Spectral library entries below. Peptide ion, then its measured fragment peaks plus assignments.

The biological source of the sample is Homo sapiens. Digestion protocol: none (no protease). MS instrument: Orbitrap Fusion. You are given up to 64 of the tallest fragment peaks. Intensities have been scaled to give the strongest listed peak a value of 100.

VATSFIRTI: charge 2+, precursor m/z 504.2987
116.071 (1%); 120.081 (9%) = Imm-F; 129.102 (1%); 143.082 (2%); 143.118 (27%) = a2; 145.097 (2%) = int AT-CO
161.092 (5%) = int TS-CO; 171.077 (4%) = int TS-H2O; 171.113 (23%) = b2; 173.092 (3%) = int AT; 189.087 (4%) = int TS; 207.113 (4%) = int SF-CO
233.150 (2%) = y2; 233.165 (3%); 235.108 (3%) = int SF; 242.114 (2%); 253.166 (4%); 254.150 (2%) = b3-H2O
272.161 (3%) = b3; 299.062 (1%); 318.145 (6%) = int TSF-H2O; 325.205 (1%) = y5++; 336.156 (3%) = int TSF; 354.213 (2%)
372.224 (6%) = y3-NH3; 388.227 (2%) = b7++; 389.187 (2%); 389.251 (16%) = y3; 400.232 (3%); 402.226 (2%)
417.262 (2%) = int FIR; 427.230 (1%); 445.759 (7%) = y8-H2O++; 502.335 (35%) = y4; 536.320 (5%); 577.346 (2%)
588.313 (2%); 599.118 (3%); 605.339 (7%); 623.351 (8%); 649.403 (57%) = y5; 676.379 (2%)
678.392 (2%); 680.374 (1%); 706.382 (2%); 718.426 (5%) = y6-H2O; 724.400 (11%); 736.435 (72%) = y6
775.446 (3%) = b7; 777.424 (2%); 793.456 (9%); 795.437 (4%); 801.463 (3%); 819.473 (7%) = y7-H2O
820.464 (1%) = y7-NH3; 829.458 (2%); 837.483 (100%) = y7; 847.467 (16%); 864.496 (2%); 872.499 (2%)
890.510 (18%) = y8-H2O; 908.521 (49%) = y8; 918.502 (1%); 946.537 (2%)
Match confidence: secure

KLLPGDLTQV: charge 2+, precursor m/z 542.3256
101.068 (8%); 101.107 (7%) = a1; 102.055 (7%); 110.071 (7%); 118.086 (24%) = y1; 120.081 (19%)
124.087 (7%); 129.102 (49%); 136.076 (15%); 159.092 (28%); 173.440 (21%); 183.113 (27%)
188.071 (48%); 197.129 (7%); 197.165 (48%); 205.097 (12%); 228.135 (55%) = y2-H2O; 229.119 (46%) = y2-NH3
230.114 (17%); 242.186 (7%) = b2; 245.077 (18%); 246.144 (9%) = y2; 269.113 (13%); 270.108 (76%) = int PGD
286.140 (6%) = int GDL; 302.151 (17%); 316.956 (9%); 316.981 (8%); 320.234 (8%); 327.277 (18%) = a3
330.167 (12%) = y3-NH3; 336.118 (8%); 337.260 (49%) = b3-H2O; 338.244 (10%) = b3-NH3; 341.219 (21%); 355.198 (40%)
355.271 (84%) = b3; 383.193 (68%) = int LPGD; 394.210 (11%); 418.238 (6%); 421.987 (7%); 451.231 (24%)
456.245 (7%); 466.231 (72%); 484.241 (26%) = int PGDLT; 496.277 (8%); 501.267 (8%); 536.318 (8%)
559.290 (8%); 564.315 (24%); 606.363 (20%) = b6-H2O; 612.298 (24%) = int PGDLTQ; 624.373 (100%) = b6; 663.385 (16%)
668.329 (7%); 707.362 (21%); 711.363 (9%) = y7-H2O; 712.352 (8%) = y7-NH3; 725.417 (7%); 729.375 (52%) = y7
737.458 (64%) = b7; 820.495 (38%) = b8-H2O; 838.504 (23%) = b8; 873.855 (7%)
Match confidence: secure

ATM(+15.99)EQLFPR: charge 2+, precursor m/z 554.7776
102.055 (3%) = Imm-E; 102.175 (3%); 105.758 (3%); 107.633 (3%); 110.071 (5%); 111.220 (3%)
120.081 (22%) = Imm-F; 122.091 (3%); 127.086 (5%); 129.102 (44%); 136.075 (5%); 141.530 (4%)
141.812 (4%); 145.097 (5%) = a2; 151.536 (4%); 155.261 (4%); 155.810 (4%); 163.605 (4%)
166.086 (12%); 171.216 (5%); 173.092 (12%) = b2; 173.443 (53%); 175.119 (8%) = y1; 233.094 (7%)
237.209 (5%); 248.685 (5%); 253.118 (7%); 255.145 (8%) = y2-NH3; 259.074 (7%); 272.172 (46%) = y2
285.121 (6%); 302.117 (6%) = b3-H2O; 314.314 (8%); 314.370 (7%); 314.393 (8%); 314.430 (6%)
317.455 (6%); 325.192 (7%); 418.525 (8%); 418.563 (10%); 419.241 (45%) = y3; 488.247 (8%)
532.324 (49%) = y4; 584.506 (10%); 643.361 (18%) = y5-NH3; 660.383 (61%) = y5; 701.380 (9%); 771.418 (14%) = y6-H2O
784.432 (37%); 789.426 (100%) = y6; 834.449 (13%); 872.461 (57%) = y7-CH4SO; 873.205 (20%); 873.310 (12%)
Match confidence: probable
Competing matches: TSMEQLFPR (outside chance)

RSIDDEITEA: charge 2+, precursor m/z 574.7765
102.055 (9%) = Imm-E; 129.102 (2%); 130.050 (1%); 136.076 (2%); 155.082 (1%); 170.045 (1%)
173.129 (2%) = int SI-CO; 185.092 (2%); 197.129 (3%); 201.088 (19%) = y2-H2O; 201.124 (1%) = int SI; 203.103 (8%) = int TE-CO
213.087 (2%) = int TE-H2O; 219.098 (2%) = y2; 231.098 (11%) = int TE; 241.083 (1%); 245.077 (1%) = int DE; 302.136 (2%) = y3-H2O
320.146 (3%) = y3; 357.225 (2%) = b3; 456.725 (3%) = b8-H2O++; 465.731 (4%) = b8++; 472.252 (12%) = b4; 489.280 (1%)
507.249 (1%); 515.297 (2%); 569.267 (1%) = b5-H2O; 570.252 (4%) = b5-NH3; 587.279 (39%) = b5; 688.328 (12%) = a6
698.311 (3%) = b6-H2O; 699.296 (3%) = b6-NH3; 716.322 (100%) = b6; 801.411 (21%) = a7; 829.406 (32%) = b7; 858.433 (2%)
885.432 (1%); 886.427 (9%); 902.458 (14%) = a8; 912.444 (35%) = b8-H2O; 930.454 (13%) = b8; 1031.502 (2%) = a9
1059.494 (2%) = b9
Match confidence: secure

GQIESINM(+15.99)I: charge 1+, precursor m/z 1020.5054
169.061 (17%); 173.438 (19%); 173.448 (16%); 181.061 (26%); 186.088 (100%) = b2; 197.129 (6%)
199.072 (6%); 201.123 (9%); 215.140 (23%) = y2-CH4SO; 223.108 (19%); 228.134 (10%); 233.132 (7%)
240.135 (6%); 243.135 (30%); 245.060 (13%); 254.150 (28%); 255.109 (6%); 262.086 (69%)
266.151 (12%); 273.119 (6%); 279.137 (34%) = y2; 294.146 (12%); 295.129 (16%); 299.172 (43%) = b3
311.172 (7%); 312.156 (65%) = int IES-H2O; 315.131 (7%); 315.167 (22%) = int SIN; 323.172 (10%); 329.183 (13%) = y3-CH4SO
330.167 (15%) = int IES; 351.167 (45%); 359.127 (24%); 364.151 (9%); 365.181 (6%); 367.234 (15%)
368.194 (17%); 375.171 (14%) = y3-H2O; 376.155 (15%); 384.152 (12%); 393.181 (59%) = y3; 402.162 (12%)
421.219 (6%); 421.258 (7%); 425.240 (19%); 436.255 (21%); 462.202 (23%) = int SINM(+15.99); 464.252 (16%)
470.226 (6%); 479.224 (13%); 480.209 (11%); 481.278 (13%); 497.235 (23%) = b5-H2O; 512.273 (15%)
515.246 (12%) = b5; 573.234 (12%); 575.287 (7%) = y5-H2O; 593.295 (17%) = y5; 610.322 (7%) = b6-H2O; 623.303 (6%)
640.332 (7%); 825.409 (8%) = b8-CH4SO; 878.929 (8%); 879.029 (7%)
Match confidence: secure

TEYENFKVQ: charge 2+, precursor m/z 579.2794
102.055 (11%) = Imm-E; 120.081 (5%) = Imm-F; 129.102 (45%); 130.050 (12%) = y1-NH3; 136.076 (55%) = Imm-Y; 140.071 (19%)
147.076 (14%) = y1; 173.443 (24%); 185.092 (16%); 203.103 (92%) = a2; 231.098 (55%) = b2; 234.124 (10%)
239.096 (6%); 241.130 (10%); 246.145 (11%) = y2; 265.118 (18%); 276.171 (19%); 285.010 (5%)
293.114 (19%); 299.061 (5%); 335.122 (17%); 355.070 (14%); 357.068 (20%); 373.151 (5%) = int ENF-H2O
373.187 (5%); 374.240 (33%) = y3; 375.704 (11%); 389.250 (5%); 390.213 (7%) = int NFK; 391.163 (5%) = int ENF
407.157 (29%) = int YEN; 450.238 (12%); 455.723 (6%) = y7-NH3++; 464.235 (31%) = y7++; 473.243 (15%); 489.283 (26%) = int NFKV
514.263 (55%); 521.307 (11%) = y4; 522.776 (100%); 526.229 (17%); 554.227 (8%) = int YENF; 570.804 (68%)
589.369 (5%); 600.316 (6%); 618.324 (17%) = y5-NH3; 635.352 (17%) = y5; 644.375 (32%); 653.335 (8%)
682.323 (5%); 746.386 (5%) = y6-H2O; 763.375 (11%); 764.388 (18%) = y6; 778.396 (16%); 781.389 (55%)
787.430 (7%); 872.483 (13%); 875.888 (6%); 875.981 (5%); 910.440 (37%) = y7-NH3; 927.456 (21%) = y7
930.453 (6%); 1001.529 (19%); 1012.169 (6%); 1098.576 (10%)
Match confidence: secure